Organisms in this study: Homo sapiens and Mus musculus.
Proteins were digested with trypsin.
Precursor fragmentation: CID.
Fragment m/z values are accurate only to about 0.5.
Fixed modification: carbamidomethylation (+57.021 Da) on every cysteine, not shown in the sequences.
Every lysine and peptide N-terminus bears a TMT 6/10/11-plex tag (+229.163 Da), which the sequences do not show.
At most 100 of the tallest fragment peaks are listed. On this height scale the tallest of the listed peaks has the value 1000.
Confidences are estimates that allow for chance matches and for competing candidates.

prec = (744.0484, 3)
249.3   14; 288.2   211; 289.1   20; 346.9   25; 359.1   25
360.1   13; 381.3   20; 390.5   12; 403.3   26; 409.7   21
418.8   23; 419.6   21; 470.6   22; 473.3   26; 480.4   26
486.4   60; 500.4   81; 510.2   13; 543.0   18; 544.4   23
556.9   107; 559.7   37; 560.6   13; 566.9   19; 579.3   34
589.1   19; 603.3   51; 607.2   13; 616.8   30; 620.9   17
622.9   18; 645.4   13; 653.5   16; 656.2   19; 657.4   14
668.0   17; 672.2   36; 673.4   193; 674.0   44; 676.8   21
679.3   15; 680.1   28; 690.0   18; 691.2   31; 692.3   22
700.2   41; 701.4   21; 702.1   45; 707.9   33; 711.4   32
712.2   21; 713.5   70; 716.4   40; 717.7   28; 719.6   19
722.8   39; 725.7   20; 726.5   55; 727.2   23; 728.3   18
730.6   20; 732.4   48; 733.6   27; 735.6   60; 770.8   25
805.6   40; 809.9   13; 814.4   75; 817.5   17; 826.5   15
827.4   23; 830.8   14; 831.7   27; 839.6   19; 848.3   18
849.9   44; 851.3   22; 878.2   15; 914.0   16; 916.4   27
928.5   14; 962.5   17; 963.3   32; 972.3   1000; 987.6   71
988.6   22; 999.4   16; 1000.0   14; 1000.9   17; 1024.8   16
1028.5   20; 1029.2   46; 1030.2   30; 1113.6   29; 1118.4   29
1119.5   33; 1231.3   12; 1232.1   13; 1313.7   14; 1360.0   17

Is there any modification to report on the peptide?
No, there is none to report.

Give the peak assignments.
288.2 = y2, 403.3 = y3, 480.4 = b2, 500.4 = b7^2+, 556.9 = b8^2+, 559.7 = y9^2+, 579.3 = b3, 603.3 = y5, 726.5 = y12^2+, 814.4 = b12^2+, 827.4 = y7, 849.9 = b13^2+, 972.3 = b15^2+, 987.6 = y8, 988.6 = y8 M+1, 1118.4 = y9

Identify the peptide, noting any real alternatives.
IHVLSGYLMCSHAEDLR
Posterior probability: 98%

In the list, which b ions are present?
b2, b3, b7, b8, b12, b13 and b15.

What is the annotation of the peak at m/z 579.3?
That peak, m/z 579.3, is b3: the first 3 residues (IHV), charge 1+.